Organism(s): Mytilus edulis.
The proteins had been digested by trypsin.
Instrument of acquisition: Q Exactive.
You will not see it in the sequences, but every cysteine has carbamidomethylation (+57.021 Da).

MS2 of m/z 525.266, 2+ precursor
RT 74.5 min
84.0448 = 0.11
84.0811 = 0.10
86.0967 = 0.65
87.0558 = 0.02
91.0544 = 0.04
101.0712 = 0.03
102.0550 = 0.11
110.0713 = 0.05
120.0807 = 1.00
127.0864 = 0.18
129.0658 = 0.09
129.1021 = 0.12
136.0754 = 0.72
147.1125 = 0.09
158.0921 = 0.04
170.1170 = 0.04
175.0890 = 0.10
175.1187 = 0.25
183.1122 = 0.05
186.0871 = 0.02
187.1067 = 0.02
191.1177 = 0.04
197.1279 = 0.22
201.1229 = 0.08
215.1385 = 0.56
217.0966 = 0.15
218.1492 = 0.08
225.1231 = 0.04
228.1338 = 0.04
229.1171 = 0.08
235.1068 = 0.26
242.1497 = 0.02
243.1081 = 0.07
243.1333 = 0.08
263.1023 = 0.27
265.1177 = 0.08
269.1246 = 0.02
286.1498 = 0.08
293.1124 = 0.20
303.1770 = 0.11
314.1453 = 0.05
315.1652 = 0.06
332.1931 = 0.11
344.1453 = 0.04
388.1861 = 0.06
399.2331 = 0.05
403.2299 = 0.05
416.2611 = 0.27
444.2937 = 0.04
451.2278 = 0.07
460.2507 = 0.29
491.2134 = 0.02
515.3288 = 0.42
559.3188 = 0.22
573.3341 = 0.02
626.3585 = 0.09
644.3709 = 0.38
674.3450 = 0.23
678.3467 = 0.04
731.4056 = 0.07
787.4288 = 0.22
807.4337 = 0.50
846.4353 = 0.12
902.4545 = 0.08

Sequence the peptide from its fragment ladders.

With m/z 525.266 and charge 2+, the precursor has a neutral mass of 1048.517 Da.

From a start of water plus a proton (19.018), the y ions read from the C-terminal end:
y1 147.1125: +128.0947 = K
y2 218.1492: +71.0367 = A
y3 332.1931: +114.0439 = N
y4 403.2299: +71.0368 = A
y5 460.2507: +57.0208 = G
y6 559.3188: +99.0681 = V
y7 674.3450: +115.0262 = D
y8 787.4288: +113.0838 = L/I
y9 902.4545: +115.0257 = D
From the final y ion to the whole peptide (MH+): 147.07 = F

Starting from a proton (1.007), the b series reads from the N-terminus:
b2 263.1023: +262.0950 = a gap that could be D + F, or M + M
b4 491.2134: +228.1111 = a gap that could be D + L/I, or E + V, or M + P

Matched to FDLDVGANAK, 1048.519 Da calc. Caveat: nothing in these steps tells L from I.

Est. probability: 0.99
Peak assignments: {"120.0807": "immonium F", "86.0967": "immonium L/I", "460.2507": "y5", "263.1023": "b2", "235.1068": "a2", "674.3450": "y7", "559.3188": "y6", "787.4288": "y8", "129.1021": "y1-H2O", "332.1931": "y3", "84.0811": "immonium K-NH3", "147.1125": "y1", "902.4545": "y9", "201.1229": "y2-NH3", "218.1492": "y2", "243.1081": "GAN internal", "315.1652": "y3-NH3", "403.2299": "y4", "314.1453": "GANA internal", "344.1453": "DLD internal", "228.1338": "VGA internal", "87.0558": "immonium N", "491.2134": "b4"}
Probable co-eluting peptide: EIYEVLQR [z=2] - y1 175.1187, b2 243.1333, y2 303.1770, y3 416.2611, y4 515.3288, y5 644.3709, y6 807.4337